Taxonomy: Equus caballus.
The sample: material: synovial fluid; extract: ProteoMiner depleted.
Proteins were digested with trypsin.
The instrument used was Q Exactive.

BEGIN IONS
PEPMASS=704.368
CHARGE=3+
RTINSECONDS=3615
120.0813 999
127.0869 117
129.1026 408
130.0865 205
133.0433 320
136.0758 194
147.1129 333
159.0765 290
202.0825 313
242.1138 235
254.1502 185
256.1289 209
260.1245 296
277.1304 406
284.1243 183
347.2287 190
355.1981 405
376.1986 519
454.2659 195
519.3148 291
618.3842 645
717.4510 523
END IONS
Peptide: TGTLQSNFC[+57.0215]ASNLVVTATVK 0.90
Mods: carbamidomethylation on C9
Theoretical neutral mass: 2110.0729 Da
Share of listed intensity explained: 73%
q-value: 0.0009
Protein: Procollagen C-endopeptidase enhancer (PCOLCE, F6WZ69)
Species: Equus caballus
Fragment annotation:
120.0813 → imm. F
618.3842 → y6
717.4510 → y7
129.1026 → y1-18
355.1981 → b4-18
147.1129 → y1
133.0433 → imm. C(cam)
202.0825 → int(SN)
260.1245 → b3
519.3148 → y5
159.0765 → b2
242.1138 → b3-18
130.0865 → y1-17
347.2287 → y3